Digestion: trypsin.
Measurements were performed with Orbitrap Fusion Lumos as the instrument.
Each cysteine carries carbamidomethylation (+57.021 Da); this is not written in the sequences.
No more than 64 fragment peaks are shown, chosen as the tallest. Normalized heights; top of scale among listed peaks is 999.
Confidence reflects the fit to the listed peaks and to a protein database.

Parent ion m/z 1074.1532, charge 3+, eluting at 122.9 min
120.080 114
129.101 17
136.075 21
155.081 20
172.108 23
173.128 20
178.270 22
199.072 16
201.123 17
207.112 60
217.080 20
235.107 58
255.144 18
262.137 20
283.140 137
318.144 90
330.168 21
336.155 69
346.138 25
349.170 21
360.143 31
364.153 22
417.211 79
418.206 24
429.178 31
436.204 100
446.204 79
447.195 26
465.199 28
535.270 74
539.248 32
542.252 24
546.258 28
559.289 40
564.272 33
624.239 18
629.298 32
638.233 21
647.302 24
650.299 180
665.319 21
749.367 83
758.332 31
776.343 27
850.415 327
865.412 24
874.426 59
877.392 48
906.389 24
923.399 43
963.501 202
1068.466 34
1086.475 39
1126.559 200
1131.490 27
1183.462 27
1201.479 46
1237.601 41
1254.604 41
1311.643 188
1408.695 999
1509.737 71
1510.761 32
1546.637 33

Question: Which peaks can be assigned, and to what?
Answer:
ion	m/z
y2	262.14
y3	349.17
y4	436.20
y5	535.27
y6	650.30
y7	749.37
y8	850.42
y9	963.50
y10	1126.56
y11	1254.60
y12	1311.64
y13	1408.70
y14	1509.74
b2	235.11
b3	336.16
b5	564.27
b6	665.32
b8	923.40
b9	1086.48
b10	1201.48
y1-H2O	129.10
y11-NH3	1237.60
b3-H2O	318.14
b4-H2O	417.21
b5-H2O	546.26
b6-H2O	647.30
b7-H2O	776.34
b10-H2O	1183.46
b13-H2O	1546.64
a2	207.11
parent-NH3+++	1068.47
internal PG	155.08
internal TV-CO	173.13
internal SE-H2O	199.07
internal TV	201.12
internal SE	217.08
internal PGQ	283.14
internal TVE	330.17
internal ETE	360.14
internal PGQY	446.20
internal SEFT	465.20
internal PGQYI	559.29
F immonium	120.08
Y immonium	136.08

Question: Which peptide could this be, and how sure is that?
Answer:
1) SFTVETEEYDFSEFTPGQYITVDVSSDK [confident, 99%]

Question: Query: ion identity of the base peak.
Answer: The identity of the m/z 1408.695 peak is y13: the last 13 residues (PGQYITVDVSSDK), charge 1+.